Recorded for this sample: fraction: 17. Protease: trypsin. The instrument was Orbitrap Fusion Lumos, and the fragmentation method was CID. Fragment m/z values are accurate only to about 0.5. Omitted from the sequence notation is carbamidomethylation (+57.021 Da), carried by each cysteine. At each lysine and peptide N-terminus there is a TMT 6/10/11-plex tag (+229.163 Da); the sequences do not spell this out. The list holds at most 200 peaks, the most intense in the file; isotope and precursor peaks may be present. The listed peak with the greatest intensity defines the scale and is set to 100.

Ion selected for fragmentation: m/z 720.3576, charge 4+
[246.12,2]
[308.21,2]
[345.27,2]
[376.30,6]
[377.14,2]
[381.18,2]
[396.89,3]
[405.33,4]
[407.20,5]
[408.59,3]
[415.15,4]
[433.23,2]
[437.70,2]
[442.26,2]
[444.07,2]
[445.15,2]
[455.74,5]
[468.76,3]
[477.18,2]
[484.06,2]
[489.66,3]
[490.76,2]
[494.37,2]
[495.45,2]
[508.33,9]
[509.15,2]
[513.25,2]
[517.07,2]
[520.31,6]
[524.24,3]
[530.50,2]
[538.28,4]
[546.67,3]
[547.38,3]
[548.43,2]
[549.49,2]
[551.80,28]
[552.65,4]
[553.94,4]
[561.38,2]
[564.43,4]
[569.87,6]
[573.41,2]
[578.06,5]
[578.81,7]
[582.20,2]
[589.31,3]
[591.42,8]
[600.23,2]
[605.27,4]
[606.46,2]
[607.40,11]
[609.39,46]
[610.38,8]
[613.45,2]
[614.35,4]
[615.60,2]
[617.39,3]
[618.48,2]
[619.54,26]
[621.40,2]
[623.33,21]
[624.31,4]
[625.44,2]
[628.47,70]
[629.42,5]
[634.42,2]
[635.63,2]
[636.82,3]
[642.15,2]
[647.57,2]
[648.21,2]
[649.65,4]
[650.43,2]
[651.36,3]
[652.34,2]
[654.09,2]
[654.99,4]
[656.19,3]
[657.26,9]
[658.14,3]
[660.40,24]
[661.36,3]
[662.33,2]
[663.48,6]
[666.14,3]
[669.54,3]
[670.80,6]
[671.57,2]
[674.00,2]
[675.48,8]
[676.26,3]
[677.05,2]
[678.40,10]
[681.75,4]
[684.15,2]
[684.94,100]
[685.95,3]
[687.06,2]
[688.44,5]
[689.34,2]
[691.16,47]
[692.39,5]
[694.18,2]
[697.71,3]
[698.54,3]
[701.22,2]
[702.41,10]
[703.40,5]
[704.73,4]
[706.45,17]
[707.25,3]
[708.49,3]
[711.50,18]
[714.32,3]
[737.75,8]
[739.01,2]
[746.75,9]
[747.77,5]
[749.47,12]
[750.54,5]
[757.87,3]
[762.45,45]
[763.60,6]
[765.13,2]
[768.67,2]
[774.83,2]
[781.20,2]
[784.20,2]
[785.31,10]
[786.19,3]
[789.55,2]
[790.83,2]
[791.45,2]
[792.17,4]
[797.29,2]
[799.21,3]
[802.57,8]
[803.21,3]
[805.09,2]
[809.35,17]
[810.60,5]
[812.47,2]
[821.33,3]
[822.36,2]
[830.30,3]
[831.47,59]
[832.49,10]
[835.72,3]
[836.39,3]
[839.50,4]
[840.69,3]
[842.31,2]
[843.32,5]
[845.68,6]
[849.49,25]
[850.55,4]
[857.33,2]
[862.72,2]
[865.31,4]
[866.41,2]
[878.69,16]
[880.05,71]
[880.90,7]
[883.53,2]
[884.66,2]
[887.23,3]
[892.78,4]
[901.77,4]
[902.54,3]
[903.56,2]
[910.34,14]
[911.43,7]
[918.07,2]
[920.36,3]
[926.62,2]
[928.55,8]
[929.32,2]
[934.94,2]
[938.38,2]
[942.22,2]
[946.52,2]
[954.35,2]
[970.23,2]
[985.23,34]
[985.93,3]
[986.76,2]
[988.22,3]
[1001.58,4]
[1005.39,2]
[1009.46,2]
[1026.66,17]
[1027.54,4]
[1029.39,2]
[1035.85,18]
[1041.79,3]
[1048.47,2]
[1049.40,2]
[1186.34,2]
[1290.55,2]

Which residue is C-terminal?
Arginine, i.e. R.

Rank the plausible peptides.
EIYDDLQALHTDDPLTWDYVAR [very high, 99%]

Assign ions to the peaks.
880.05 is b(13)^2+, 985.23 is b(15)^2+, 623.33 is y(5), 1035.85 is b(16)^2+, 1026.66 is b(16)-18^2+, 809.35 is y(6), 910.34 is y(7), 607.40 is a(3), 508.33 is y(4), 928.55 is b(14)^2+, 911.43 is y(7) isotope, 624.31 is y(5) isotope, 865.31 is b(5), 246.12 is y(2), 1290.55 is b(9), 866.41 is b(5) isotope, 509.15 is y(4) isotope

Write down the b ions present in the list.
b5, b9, b13, b14, b15 and b16.